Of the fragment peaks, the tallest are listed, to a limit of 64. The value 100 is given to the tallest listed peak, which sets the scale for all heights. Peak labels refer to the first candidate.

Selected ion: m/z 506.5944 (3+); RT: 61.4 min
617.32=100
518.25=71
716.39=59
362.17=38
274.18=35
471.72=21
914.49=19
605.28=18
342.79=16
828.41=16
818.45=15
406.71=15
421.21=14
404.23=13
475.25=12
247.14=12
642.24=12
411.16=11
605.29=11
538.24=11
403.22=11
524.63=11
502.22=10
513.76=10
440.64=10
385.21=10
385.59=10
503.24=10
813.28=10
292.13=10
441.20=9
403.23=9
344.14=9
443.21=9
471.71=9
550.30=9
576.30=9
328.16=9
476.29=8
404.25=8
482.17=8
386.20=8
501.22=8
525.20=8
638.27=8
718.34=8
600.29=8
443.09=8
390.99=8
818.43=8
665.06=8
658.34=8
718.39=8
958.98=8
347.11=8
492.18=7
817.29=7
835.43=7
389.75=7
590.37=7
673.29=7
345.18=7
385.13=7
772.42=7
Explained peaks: 274.18 y2 +VR, 403.23 y3 +E, 518.25 y4 +D, 617.32 y5 +V, 716.39 y6 +V, 914.49 y8 +PT, 362.17 b3 +FVD, 475.25 b4 +L, 385.21 y3-18, 386.20 y3-17, 501.22 y4-17, 600.29 y5-17, 513.76 y9-17^2, 344.14 internal VDE, 443.21 internal VVDE
Top candidate: FVDLEPTVVDEVR
Assignment confidence: confident
Other possibilities: none in contention
Mods: none | Calculated monoisotopic mass: 1516.7773 Da | Mass error: -10.5 ppm | Matched intensity: 46% | Backbone bonds with an ion: 8 of 12 | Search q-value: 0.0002 | Order not shown by the fragments: F1-D3, P6-T7, V12-R13

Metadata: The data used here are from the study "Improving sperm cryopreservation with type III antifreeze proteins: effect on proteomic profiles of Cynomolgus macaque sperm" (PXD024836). Recorded for this sample: organism: Macaca fascicularis; material: sperm. The sample was digested using trypsin. Acquisition instrument: timsTOF Pro.